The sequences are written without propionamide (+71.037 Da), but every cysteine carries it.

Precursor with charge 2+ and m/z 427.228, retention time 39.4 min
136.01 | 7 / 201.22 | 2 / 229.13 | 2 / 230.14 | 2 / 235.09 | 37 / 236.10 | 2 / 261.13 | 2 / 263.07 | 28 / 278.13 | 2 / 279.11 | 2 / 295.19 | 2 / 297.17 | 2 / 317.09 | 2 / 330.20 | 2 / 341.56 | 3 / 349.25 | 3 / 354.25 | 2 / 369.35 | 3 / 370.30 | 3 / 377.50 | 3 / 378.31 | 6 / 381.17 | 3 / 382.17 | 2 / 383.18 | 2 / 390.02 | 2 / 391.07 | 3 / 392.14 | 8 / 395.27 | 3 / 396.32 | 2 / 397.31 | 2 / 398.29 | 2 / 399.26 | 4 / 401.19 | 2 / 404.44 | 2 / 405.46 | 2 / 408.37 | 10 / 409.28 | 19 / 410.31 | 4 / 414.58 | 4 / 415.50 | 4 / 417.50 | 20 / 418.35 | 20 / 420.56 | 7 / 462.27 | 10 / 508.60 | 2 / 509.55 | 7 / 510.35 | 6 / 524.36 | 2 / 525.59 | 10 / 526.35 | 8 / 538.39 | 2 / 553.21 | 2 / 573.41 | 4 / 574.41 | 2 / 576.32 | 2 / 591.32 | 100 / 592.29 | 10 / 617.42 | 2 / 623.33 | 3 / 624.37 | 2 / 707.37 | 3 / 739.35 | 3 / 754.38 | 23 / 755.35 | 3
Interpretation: VYEIAMK (prob. 0.99)
Elemental formula: C39H64N8O11S; Calculated mass: 852.4415 Da; Cleavages seen: 6 of 6; Organism: Clostridioides difficile; Measured neutral mass: 852.441 Da; Stretches of unproven order: none
Labelled peaks: {"immonium Y": 136.01, "a2": 235.09, "b2": 263.07, "y2": 278.13, "y3": 349.25, "b3": 392.14, "precursor-H2O^2+": 418.35, "y4": 462.27, "b5": 576.32, "y5": 591.32, "y5 M+1": 592.29, "b6": 707.37, "y6": 754.38, "y6 M+1": 755.35}

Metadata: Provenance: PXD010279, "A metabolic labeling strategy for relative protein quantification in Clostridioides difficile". The analysed material came from Clostridioides difficile 630. Sample details: strain: 630Δerm; material: cells; extract: cytosolic protein fraction; medium: brain heart infusion (BHI) complex medium; time: late exponential phase; internal standard: 15N-labelled cells grown on 15N-CDCM. The digesting enzyme was trypsin. MS/MS on LTQ Orbitrap Velos, fragmentation by CID. Low-resolution MS/MS; allow 0.5 m/z on fragment masses.